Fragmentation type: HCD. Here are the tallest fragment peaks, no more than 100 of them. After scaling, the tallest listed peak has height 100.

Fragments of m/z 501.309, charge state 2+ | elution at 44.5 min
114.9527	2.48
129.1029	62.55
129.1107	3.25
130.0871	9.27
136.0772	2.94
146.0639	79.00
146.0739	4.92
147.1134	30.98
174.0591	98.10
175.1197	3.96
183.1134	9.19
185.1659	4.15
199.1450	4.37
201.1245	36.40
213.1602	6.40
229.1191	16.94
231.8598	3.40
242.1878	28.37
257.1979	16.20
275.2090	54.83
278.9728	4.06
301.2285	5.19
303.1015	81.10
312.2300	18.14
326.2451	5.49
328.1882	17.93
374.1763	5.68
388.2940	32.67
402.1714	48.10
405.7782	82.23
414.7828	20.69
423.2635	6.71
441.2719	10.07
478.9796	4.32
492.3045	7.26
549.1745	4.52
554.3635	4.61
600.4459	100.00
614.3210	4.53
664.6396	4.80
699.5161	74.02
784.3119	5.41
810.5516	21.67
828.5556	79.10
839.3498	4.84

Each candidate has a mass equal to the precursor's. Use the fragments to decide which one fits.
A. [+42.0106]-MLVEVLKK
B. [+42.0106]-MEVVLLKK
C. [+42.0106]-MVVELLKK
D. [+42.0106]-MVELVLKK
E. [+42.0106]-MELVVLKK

Choice B, [+42.0106]-MEVVLLKK. The number of matched b and y ions is 7 for A, 11 for B, 7 for C, 9 for D and 9 for E.

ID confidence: confident, 99%
Fragment annotation: 129.1029 y(1)-H2O; 130.0871 y(1)-NH3; 146.0639 a(1); 147.1134 y(1); 174.0591 b(1); 185.1659 int. VL-CO; 199.1450 int. VV; 201.1245 int. EV-CO; 213.1602 int. VL; 229.1191 int. EV; 242.1878 int. LK; 257.1979 y(2)-H2O; 275.2090 y(2); 303.1015 b(2); 312.2300 int. VVL; 326.2451 int. VLL; 328.1882 int. EVV; 374.1763 a(3); 388.2940 y(3); 402.1714 b(3); 405.7782 y(7)-H2O^2; 414.7828 y(7)^2; 441.2719 int. EVVL; 492.3045 prec-H2O^2; 600.4459 y(5); 614.3210 b(5); 699.5161 y(6); 810.5516 y(7)-H2O; 828.5556 y(7)